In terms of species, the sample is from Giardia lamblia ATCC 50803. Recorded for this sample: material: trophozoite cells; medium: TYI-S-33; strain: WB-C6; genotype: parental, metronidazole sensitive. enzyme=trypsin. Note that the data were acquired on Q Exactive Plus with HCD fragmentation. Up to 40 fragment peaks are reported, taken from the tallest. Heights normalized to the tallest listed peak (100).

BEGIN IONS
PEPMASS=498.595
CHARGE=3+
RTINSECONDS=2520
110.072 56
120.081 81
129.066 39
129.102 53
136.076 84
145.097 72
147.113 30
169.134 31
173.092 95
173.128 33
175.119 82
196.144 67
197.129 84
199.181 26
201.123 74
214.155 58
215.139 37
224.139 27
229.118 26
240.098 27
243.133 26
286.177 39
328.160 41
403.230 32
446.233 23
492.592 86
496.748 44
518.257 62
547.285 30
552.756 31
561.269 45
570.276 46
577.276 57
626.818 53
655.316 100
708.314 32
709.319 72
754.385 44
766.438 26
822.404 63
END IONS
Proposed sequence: QILEQQVHDVER [very high, 99%]
Calculated monoisotopic mass: 1492.7634 Da
Matched intensity: 38%
Cleavages seen: 7 of 11
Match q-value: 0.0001
Protein: Coiled-coil protein (GL50803_0017574, A8BAA6)
Residues: 244-255
Neutral mass: 1492.763 Da
Fragment annotation:
  655.316 y5+
  492.592 precursor-H2O+++
  175.119 y1+
  518.257 y4+
  214.155 a2+
  110.072 Imm-H
  626.818 y10++
  570.276 y9++
  561.269 y9-H2O++
  496.748 y8-H2O++
  754.385 y6+
  328.160 y5++
  403.230 y3+
  224.139 b2-H2O+
Likely co-fragmented peptide: TALMMAAER (2+), giving b2+ 173.092, b3+ 286.177, y4+ 446.233, y5+ 577.276, y6+ 708.314